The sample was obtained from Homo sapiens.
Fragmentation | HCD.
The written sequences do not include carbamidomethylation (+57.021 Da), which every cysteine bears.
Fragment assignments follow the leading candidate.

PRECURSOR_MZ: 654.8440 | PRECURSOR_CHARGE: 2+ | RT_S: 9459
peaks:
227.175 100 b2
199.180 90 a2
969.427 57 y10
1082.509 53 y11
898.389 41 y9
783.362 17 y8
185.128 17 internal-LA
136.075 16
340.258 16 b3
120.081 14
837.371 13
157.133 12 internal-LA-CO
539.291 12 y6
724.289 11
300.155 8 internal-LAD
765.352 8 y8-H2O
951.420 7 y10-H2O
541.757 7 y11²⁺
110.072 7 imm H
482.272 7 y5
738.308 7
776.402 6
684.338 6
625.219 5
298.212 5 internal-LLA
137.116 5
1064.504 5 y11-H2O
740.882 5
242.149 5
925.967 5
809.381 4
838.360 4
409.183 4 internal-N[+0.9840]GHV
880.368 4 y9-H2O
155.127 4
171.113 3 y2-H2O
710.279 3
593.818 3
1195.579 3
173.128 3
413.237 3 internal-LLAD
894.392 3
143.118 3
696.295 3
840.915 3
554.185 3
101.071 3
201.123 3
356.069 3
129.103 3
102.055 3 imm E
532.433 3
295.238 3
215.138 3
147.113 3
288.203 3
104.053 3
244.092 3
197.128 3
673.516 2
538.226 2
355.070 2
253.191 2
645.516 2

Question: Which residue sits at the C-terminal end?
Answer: L/I = leucine or isoleucine.

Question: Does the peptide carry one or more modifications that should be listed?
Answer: Yes. To be listed: deamidation on N7.

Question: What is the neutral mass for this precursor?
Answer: Take the m/z, subtract 1.00728, multiply what remains by 2, and you get 1307.673 Da.

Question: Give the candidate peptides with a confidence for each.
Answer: LLLADEN[+0.9840]GHVGGL
Confidence: 99%

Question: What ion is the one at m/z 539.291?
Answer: It is y6 at m/z 539.291: the last 6 residues (GHVGGL), charge 1+.

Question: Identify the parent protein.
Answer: Electrogenic aspartate/glutamate antiporter SLC25A12, mitochondrial (SLC25A12, O75746), residues 507 to 519.

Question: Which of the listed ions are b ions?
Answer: b2 and b3.